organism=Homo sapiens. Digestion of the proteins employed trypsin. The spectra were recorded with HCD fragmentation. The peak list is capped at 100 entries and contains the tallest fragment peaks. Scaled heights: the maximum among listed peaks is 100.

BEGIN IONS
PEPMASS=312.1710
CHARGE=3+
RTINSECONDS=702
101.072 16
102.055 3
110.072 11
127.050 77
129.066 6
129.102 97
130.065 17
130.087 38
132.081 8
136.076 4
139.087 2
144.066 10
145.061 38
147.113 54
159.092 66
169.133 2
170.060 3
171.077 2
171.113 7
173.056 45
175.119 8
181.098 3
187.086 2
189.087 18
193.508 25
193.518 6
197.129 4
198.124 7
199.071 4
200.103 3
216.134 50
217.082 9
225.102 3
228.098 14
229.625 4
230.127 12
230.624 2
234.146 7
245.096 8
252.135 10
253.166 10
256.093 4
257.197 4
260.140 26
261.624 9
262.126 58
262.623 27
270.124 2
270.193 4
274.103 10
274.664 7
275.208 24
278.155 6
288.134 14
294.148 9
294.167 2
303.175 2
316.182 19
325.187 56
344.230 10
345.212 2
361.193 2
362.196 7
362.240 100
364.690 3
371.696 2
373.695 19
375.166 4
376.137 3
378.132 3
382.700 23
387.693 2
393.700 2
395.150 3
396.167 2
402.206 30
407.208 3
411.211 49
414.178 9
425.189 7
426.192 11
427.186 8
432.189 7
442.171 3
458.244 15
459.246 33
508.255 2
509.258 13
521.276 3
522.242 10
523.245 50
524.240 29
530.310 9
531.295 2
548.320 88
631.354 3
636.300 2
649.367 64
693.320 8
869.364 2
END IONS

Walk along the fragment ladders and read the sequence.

With a charge of 3+, the precursor at m/z 312.1710 amounts to 933.491 Da as a neutral molecule.

The y series goes from the C-terminus, and its starting value is water plus a proton (19.018):
y1 147.113: +128.095 = K
y2 275.208: +128.095 = K
y3 362.240: +87.032 = S
y4 548.320: +186.080 = W
y5 649.367: +101.047 = T
Taking the last y ion from MH+ leaves 285.13 = a gap that could be E + R, or V + W

Reading, N- to C-terminus: <285.13>TWSKK (unresolved stretches are given as masses).

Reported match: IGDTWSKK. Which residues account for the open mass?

IGD weighs 285.132, for the gap of 285.13.
Calculated mass 933.492 Da; observed 933.491 Da.

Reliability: confident
Fragment assignments:
362.240 → y3
129.102 → y1-H2O
548.320 → y4
159.092 → W immonium
649.367 → y5
325.187 → y5++
147.113 → y1
216.134 → SK internal
411.211 → y7++
173.056 → GD internal
130.087 → y1-NH3
145.061 → GD-CO internal
402.206 → y7-H2O++
260.140 → TW-CO internal
275.208 → y2
382.700 → y6++
373.695 → y6-H2O++
316.182 → y5-H2O++
189.087 → DT-CO internal
288.134 → TW internal
274.103 → GDT internal
344.230 → y3-H2O
217.082 → DT internal
530.310 → y4-H2O
274.664 → y4++
171.113 → b2
198.124 → SK-H2O internal
256.093 → GDT-H2O internal
257.197 → y2-H2O
375.166 → TWS internal
199.071 → DT-H2O internal
631.354 → y5-H2O
270.124 → TW-H2O internal
531.295 → y4-NH3
345.212 → y3-NH3